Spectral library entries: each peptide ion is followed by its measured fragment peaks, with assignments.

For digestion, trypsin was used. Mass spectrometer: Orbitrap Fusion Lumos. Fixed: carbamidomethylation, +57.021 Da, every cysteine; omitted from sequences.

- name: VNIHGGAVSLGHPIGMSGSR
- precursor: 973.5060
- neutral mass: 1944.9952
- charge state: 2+
m/z, intensidade, atribuição
175.119, 145, y1
195.087, 65, internal-HG
214.118, 207, b2
243.134, 96, 
323.146, 77, internal-HGGA
402.247, 74, 
422.216, 67, internal-NIHG
436.266, 104, a4
464.261, 91, b4
521.283, 57, b5
554.284, 52, 
572.294, 59, 
578.306, 65, b6
594.267, 143, y6
621.343, 57, a7
649.342, 141, b7
679.348, 102, 
731.406, 223, 
739.410, 142, 
748.409, 73, b8
787.379, 76, y8-NH3
788.395, 49, 
804.402, 722, y8
816.405, 64, 
817.428, 57, b9-H2O
930.514, 52, b10-H2O
941.463, 176, y9
955.514, 125, 
956.503, 271, 
998.485, 354, y10
1005.549, 57, b11
1111.566, 173, y11
1198.599, 420, y12
1297.671, 248, y13
1368.701, 79, y14
1425.734, 247, y15
1465.740, 73, 
1482.757, 999, y16
1484.744, 112, 
1619.812, 557, y17
Posterior probability: 0.99

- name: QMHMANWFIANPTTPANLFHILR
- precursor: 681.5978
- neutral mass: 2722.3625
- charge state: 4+
m/z, intensidade, atribuição
157.133, 105, 
159.091, 85, W immonium
175.119, 51, y1
185.128, 87, 
217.133, 102, 
245.128, 58, 
246.180, 55, 
282.145, 77, 
300.155, 282, 
357.214, 46, 
375.223, 50, 
488.306, 46, 
523.219, 58, 
538.345, 68, y4
566.308, 58, 
582.835, 45, y10-NH3++
635.367, 77, 
685.412, 116, y5
695.260, 45, 
705.321, 55, 
713.287, 80, b6
764.413, 218, 
804.388, 52, 
882.342, 52, b7-NH3
899.361, 238, b7
912.537, 76, y7
950.492, 442, 
983.577, 63, y8
1018.433, 57, a8
1046.431, 204, b8
1063.579, 128, 
1080.626, 999, y9
1118.554, 63, 
1119.532, 59, 
1178.601, 253, 
1181.667, 272, y10
1249.642, 88, 
1250.626, 57, 
1282.711, 58, y11
1379.763, 124, y12
Posterior probability: 0.99

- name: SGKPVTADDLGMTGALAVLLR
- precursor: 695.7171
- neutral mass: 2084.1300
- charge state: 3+
m/z, intensidade, atribuição
175.119, 231, y1
197.128, 115, internal-PV
201.123, 145, internal-VT
204.134, 163, 
215.139, 89, 
217.133, 89, 
229.119, 237, internal-DL
249.159, 154, 
303.202, 147, 
371.239, 124, 
392.181, 160, 
393.184, 295, 
401.286, 107, y3
419.231, 143, 
500.354, 257, y4
555.311, 124, 
571.391, 527, y5
582.300, 132, 
599.267, 110, internal-PVTADD
601.366, 100, 
684.475, 390, y6
746.364, 229, 
752.353, 349, 
755.510, 223, y7
812.531, 999, y8
859.446, 116, 
871.409, 503, b9
902.486, 233, 
913.578, 821, y9
967.472, 157, b10-NH3
973.432, 170, 
1023.504, 92, b11-H2O
1041.520, 196, b11
1042.509, 125, 
1044.609, 102, y10
1068.518, 189, 
1086.522, 107, 
1101.638, 236, y11
1102.627, 126, 
1146.593, 133, 
Posterior probability: 0.99

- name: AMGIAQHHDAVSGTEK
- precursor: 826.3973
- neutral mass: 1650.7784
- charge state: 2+
m/z, intensidade, atribuição
143.116, 230, 
147.112, 344, y1
175.090, 407, a2
203.084, 527, b2
258.144, 423, y2-H2O
260.106, 999, b3
275.125, 205, internal-HH
276.155, 264, y2
324.130, 177, internal-HDA
345.194, 438, a4
373.189, 279, b4
377.201, 178, y3
390.153, 179, internal-HHD
416.221, 191, 
423.198, 153, internal-HDAV
434.221, 271, y4
481.217, 229, b9++
503.245, 190, y5-H2O
521.255, 745, y5
560.256, 209, 
589.248, 165, 
620.325, 230, y6
660.285, 258, 
681.354, 209, 
691.358, 423, y7
709.341, 336, b7
759.351, 359, 
806.386, 694, y8
808.377, 194, 
818.411, 192, a8
846.399, 228, b8
925.437, 203, y9-H2O
929.453, 188, 
943.439, 979, y9
961.429, 624, b9
1032.469, 855, b10
1080.499, 644, y10
1131.532, 251, b11
1190.524, 155, 
1279.599, 554, y12
Posterior probability: 0.99